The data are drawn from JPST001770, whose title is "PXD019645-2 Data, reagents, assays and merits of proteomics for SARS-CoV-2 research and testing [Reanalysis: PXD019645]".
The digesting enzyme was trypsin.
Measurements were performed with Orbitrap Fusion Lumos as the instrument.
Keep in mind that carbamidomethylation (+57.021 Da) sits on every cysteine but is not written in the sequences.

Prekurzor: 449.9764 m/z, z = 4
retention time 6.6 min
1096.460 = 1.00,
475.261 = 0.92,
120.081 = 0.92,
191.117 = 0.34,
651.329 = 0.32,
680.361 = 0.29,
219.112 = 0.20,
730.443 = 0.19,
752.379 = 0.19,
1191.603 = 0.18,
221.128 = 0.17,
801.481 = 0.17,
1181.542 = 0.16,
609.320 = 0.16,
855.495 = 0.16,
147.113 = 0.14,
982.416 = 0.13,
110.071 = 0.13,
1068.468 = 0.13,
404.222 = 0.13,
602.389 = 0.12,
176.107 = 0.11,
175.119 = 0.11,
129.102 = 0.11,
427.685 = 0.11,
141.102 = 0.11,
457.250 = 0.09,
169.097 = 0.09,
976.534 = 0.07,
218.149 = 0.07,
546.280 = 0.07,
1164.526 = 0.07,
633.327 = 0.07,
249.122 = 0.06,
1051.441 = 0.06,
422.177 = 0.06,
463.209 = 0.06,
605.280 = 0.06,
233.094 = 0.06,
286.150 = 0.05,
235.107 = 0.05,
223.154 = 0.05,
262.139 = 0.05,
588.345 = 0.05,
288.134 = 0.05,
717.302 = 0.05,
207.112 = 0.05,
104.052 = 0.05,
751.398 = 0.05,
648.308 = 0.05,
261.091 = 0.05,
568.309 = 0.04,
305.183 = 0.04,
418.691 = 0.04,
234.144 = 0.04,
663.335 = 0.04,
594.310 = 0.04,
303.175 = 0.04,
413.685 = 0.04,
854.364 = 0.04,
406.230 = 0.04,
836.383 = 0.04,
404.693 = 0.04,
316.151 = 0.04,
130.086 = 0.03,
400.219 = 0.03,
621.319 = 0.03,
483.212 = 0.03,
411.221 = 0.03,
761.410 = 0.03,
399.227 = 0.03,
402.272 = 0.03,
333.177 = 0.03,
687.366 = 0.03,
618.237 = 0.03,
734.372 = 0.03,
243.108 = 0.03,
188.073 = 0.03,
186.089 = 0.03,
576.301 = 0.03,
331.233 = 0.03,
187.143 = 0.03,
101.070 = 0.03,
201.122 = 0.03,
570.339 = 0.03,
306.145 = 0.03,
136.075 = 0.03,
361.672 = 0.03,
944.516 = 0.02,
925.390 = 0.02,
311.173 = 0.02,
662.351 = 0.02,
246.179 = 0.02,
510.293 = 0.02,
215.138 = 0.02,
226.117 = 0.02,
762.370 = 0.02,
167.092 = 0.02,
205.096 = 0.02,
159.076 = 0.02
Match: MEGHYVHAGNIIATQR, 50%; MEGHYVHAGNILATQR, 50%
Ions assigned, assuming the first: 1096.460 [b10], 475.261 [y4], 982.416 [b9], 110.071 [H immonium], 1068.468 [a10], 404.222 [y3], 175.119 [y1], 427.685 [b7++], 457.250 [y4-H2O], 463.209 [b8++], 605.280 [b11++], 233.094 [a2], 286.150 [y2-NH3], 588.345 [y5], 717.302 [b6], 104.052 [M immonium], 261.091 [b2], 303.175 [y2], 854.364 [b7], 399.227 [y7-H2O++], 618.237 [b5], 243.108 [int(AGN)], 101.070 [Q immonium], 570.339 [y5-H2O], 136.075 [Y immonium], 925.390 [b8]